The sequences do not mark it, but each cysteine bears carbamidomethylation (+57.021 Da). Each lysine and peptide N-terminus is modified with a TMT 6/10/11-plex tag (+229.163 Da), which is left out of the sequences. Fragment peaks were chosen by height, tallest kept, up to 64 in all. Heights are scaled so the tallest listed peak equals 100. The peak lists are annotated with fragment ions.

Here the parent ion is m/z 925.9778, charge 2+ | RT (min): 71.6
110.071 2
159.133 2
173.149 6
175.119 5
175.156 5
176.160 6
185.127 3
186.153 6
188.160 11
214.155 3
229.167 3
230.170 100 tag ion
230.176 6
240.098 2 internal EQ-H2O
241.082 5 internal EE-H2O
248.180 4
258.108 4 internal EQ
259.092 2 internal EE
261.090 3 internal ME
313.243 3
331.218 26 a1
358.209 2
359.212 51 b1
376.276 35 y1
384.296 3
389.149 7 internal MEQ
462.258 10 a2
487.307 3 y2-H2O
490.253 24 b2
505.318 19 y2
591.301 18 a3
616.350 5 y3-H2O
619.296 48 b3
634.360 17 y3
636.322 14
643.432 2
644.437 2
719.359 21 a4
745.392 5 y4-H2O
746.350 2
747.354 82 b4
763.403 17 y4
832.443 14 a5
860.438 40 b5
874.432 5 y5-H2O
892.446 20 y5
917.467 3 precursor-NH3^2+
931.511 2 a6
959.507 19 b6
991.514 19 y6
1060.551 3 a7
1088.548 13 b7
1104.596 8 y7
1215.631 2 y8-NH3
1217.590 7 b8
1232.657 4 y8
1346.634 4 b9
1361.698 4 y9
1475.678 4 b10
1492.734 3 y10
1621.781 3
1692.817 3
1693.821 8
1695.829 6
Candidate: EMEQIVEEEEK (prob. 99%)
Matched intensity: 86%; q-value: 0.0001; From protein: Harmonin (USH1C, Q9Y6N9); Residues the ladder does not order: none

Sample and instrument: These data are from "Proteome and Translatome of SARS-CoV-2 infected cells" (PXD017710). Biological source: Homo sapiens. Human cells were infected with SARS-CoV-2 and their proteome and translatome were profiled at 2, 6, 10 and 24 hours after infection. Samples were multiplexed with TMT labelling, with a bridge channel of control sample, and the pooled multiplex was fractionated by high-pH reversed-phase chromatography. The sample: run type: fraction series; material: cells; fraction: 1. Proteins were proteolysed with trypsin. Measured on Q Exactive HF (HCD).